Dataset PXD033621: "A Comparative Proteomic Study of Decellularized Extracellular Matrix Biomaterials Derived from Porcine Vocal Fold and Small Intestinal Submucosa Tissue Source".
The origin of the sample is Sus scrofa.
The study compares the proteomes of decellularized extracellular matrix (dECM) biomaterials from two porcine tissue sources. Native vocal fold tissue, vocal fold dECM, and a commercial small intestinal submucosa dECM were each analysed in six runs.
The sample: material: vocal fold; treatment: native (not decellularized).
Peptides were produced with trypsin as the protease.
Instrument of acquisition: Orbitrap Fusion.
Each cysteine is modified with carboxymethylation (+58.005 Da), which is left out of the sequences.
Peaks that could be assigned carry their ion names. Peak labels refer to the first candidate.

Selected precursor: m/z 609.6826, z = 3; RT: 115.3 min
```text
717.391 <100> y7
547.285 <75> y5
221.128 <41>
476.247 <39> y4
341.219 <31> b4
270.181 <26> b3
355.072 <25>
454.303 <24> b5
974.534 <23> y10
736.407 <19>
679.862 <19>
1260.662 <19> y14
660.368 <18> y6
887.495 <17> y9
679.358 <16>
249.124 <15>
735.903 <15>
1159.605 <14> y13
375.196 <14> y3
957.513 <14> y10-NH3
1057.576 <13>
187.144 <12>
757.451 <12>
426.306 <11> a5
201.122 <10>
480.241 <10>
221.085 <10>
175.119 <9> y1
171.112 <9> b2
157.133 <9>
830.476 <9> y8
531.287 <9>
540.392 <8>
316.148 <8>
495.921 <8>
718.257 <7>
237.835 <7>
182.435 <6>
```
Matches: {"GLVAIITGGASGLGLATAER": "99%"}
Modified residues: none; Formula: C79H139N23O26; Cleavages seen: 15 of 19; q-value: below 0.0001; Neutral mass: 1826.026 Da; Order not fixed by the main ion series: G1-L2, G8-A10, A18-E19